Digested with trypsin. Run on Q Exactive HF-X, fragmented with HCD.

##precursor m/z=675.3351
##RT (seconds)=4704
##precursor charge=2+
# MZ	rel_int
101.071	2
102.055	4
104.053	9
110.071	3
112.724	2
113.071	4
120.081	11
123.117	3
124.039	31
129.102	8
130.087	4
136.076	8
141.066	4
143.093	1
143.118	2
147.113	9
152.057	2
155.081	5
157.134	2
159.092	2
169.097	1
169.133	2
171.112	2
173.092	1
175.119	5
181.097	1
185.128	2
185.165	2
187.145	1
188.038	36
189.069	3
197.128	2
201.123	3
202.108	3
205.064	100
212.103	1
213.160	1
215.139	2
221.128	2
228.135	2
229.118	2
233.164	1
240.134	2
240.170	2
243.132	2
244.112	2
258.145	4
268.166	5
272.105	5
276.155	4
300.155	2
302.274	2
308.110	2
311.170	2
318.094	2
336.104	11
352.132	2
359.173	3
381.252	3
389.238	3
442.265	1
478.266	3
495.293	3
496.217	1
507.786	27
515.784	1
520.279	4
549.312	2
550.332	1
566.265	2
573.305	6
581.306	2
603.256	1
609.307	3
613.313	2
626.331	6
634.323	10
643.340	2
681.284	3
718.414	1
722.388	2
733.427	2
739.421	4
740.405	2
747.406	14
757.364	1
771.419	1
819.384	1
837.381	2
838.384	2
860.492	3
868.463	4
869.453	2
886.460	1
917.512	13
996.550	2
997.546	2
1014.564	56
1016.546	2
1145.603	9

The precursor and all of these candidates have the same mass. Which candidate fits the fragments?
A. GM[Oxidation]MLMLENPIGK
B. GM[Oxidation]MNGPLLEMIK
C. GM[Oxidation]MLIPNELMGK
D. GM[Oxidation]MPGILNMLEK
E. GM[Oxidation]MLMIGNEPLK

D, namely GM[Oxidation]MPGILNMLEK. Matched b and y ions stand at 7 for A, 8 for B, 7 for C, 15 for D and 7 for E.

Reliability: firm, 99%
Fragment assignments: 102.055 imm. E; 104.053 imm. M; 129.102 y1-H2O; 130.087 y1-NH3; 141.066 b2-CH4SO; 143.118 internal GI-CO; 147.113 y1; 155.081 internal PG; 171.112 internal GI; 205.064 b2; 215.139 internal LE-CO; 228.135 internal LN; 243.132 internal LE; 258.145 y2-H2O; 268.166 internal PGI; 272.105 b3-CH4SO; 276.155 y2; 308.110 a3; 318.094 b3-H2O; 336.104 b3; 359.173 internal LNM; 381.252 internal PGIL; 389.238 y3; 495.293 internal PGILN; 507.786 y9^2; 520.279 y4; 573.305 y10^2; 603.256 b6; 626.331 internal PGILNM; 634.323 y5; 747.406 y6; 860.492 y7; 917.512 y8; 996.550 y9-H2O; 997.546 y9-NH3; 1014.564 y9; 1145.603 y10